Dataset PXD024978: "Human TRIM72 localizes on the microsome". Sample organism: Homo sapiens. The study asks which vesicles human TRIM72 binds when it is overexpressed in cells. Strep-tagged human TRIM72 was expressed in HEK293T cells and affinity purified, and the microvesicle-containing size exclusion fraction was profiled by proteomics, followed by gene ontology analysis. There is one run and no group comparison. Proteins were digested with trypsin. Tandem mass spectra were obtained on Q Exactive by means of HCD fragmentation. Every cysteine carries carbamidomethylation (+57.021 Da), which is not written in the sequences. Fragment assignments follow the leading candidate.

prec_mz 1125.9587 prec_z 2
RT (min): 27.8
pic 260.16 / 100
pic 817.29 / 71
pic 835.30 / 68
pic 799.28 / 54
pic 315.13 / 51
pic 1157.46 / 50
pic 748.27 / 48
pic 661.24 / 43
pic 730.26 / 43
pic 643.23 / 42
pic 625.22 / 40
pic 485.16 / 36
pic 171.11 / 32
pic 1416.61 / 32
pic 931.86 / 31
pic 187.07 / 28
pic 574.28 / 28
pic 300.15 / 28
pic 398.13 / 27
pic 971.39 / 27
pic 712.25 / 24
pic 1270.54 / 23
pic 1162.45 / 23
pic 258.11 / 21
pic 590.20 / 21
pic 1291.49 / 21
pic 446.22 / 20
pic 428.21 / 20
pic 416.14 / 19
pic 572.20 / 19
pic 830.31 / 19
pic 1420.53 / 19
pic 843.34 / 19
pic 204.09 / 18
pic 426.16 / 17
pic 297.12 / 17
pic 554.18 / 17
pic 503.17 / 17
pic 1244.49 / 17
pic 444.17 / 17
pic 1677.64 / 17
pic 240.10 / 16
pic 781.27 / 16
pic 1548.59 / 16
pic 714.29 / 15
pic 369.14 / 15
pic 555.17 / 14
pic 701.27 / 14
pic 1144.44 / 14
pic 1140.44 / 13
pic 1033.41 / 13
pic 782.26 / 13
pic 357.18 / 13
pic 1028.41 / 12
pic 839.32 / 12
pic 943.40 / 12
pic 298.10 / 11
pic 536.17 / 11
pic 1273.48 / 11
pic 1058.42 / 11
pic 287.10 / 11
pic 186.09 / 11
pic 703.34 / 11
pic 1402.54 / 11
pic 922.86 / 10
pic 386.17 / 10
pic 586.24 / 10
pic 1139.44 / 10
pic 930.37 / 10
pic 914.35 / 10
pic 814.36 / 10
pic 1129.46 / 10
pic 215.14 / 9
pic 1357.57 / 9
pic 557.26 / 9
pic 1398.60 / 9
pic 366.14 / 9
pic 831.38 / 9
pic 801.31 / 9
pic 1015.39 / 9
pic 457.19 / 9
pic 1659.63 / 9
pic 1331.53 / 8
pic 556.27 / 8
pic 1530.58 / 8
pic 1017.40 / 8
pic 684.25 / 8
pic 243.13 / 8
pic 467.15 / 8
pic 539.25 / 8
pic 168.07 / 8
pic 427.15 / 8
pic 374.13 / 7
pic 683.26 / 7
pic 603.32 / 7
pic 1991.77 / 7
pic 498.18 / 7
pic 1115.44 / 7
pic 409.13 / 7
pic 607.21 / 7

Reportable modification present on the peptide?
No modification to report.

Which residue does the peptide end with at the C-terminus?
Alanine, symbol A.

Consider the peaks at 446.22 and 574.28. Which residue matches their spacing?
Between the peaks lies a gap of 128.06, matching glutamine (Q), for which the residue mass is 128.06.

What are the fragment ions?
260.16: y3 +IGA
446.22: y5 +GE
574.28: y6 +Q
831.38: y8 +QE
1416.61: y13
187.07: b2 +EG
416.14: b5 +GGD
503.17: b6 +S
590.20: b7 +S
661.24: b8 +A
748.27: b9 +S
835.30: b10 +S
1033.41: b12 +PT
1162.45: b13 +E
1291.49: b14 +E
1420.53: b15 +E
1548.59: b16 +Q
1677.64: b17 +E
428.21: y5-H2O
556.27: y6-H2O
557.26: y6-NH3
814.36: y8-NH3
943.40: y9-NH3
1398.60: y13-H2O
398.13: b5-H2O
485.16: b6-H2O
643.23: b8-H2O
730.26: b9-H2O
817.29: b10-H2O
914.35: b11-H2O
1015.39: b12-H2O
1144.44: b13-H2O
1273.48: b14-H2O
1530.58: b16-H2O
1659.63: b17-H2O
171.11: internal IG
186.09: internal QG
215.14: internal EI-CO
240.10: internal EQ-H2O
243.13: internal EI
258.11: internal EQ
287.10: internal GGGD
297.12: internal EQG-H2O
300.15: internal GEI
315.13: internal EQG
357.18: internal GEIG
386.17: internal QEQ
444.17: internal EQGE
457.19: internal PTEE
586.24: internal PTEEE
714.29: internal PTEEEQ

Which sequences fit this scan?
EGGGDSSASSPTEEEQEQGEIGA (0.99)

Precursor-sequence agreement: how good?
Compared with the calculated m/z (1125.9595), the error amounts to -0.7 ppm.

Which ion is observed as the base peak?
The signal at m/z 260.16 is annotated y3: the last 3 residues (IGA), charge 1+.

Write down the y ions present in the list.
y3, y5, y6, y8 and y13.

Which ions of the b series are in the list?
b2, b5, b6, b7, b8, b9, b10, b12, b13, b14, b15, b16 and b17.